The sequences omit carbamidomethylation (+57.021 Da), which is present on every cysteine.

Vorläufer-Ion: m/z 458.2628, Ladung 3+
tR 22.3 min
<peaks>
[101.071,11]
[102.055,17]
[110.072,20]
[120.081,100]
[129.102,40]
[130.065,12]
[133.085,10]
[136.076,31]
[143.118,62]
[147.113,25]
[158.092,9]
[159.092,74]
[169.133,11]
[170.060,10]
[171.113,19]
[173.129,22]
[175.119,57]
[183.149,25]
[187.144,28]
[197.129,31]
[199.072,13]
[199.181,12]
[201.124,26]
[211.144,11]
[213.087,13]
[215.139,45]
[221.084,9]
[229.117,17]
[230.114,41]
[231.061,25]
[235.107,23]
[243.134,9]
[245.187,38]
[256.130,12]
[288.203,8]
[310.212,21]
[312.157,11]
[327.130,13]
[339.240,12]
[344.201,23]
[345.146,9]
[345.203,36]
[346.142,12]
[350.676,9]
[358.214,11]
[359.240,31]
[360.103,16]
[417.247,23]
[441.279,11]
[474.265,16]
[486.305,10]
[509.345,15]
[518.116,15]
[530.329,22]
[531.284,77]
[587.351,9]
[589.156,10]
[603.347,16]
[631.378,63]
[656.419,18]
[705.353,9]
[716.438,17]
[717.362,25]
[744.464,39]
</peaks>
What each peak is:
  175.119 y1
  288.203 y2
  359.240 y3
  474.265 y4
  531.284 y5
  717.362 y6
  171.113 b2
  509.345 b5
  656.419 b6
  158.092 y1-NH3
  350.676 y6-NH3^2+
  143.118 a2
  339.240 IKP internal
  358.214 PIF internal
  486.305 KPIF internal
  120.081 Imm-F
  159.092 Imm-W
Likeliest peptide: GIKPIFWGDALR (99%)
Intensity explained: 36%
Cleavages seen: 8 of 11
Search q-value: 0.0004
Precursor neutral mass: 1371.767 Da
Order not shown by the fragments: G1-I2, K3-I5

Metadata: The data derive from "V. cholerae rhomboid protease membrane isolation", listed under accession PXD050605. The biological material was derived from Vibrio cholerae O1 biovar El Tor str. N16961. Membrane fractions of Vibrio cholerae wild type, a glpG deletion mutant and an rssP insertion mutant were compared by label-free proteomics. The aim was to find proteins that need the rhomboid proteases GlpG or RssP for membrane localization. Conditions of this sample: strain: N16961; material: membrane fraction; fraction: gel band 10. The protease used was trypsin. Mass spectrometer used: Orbitrap Fusion Lumos.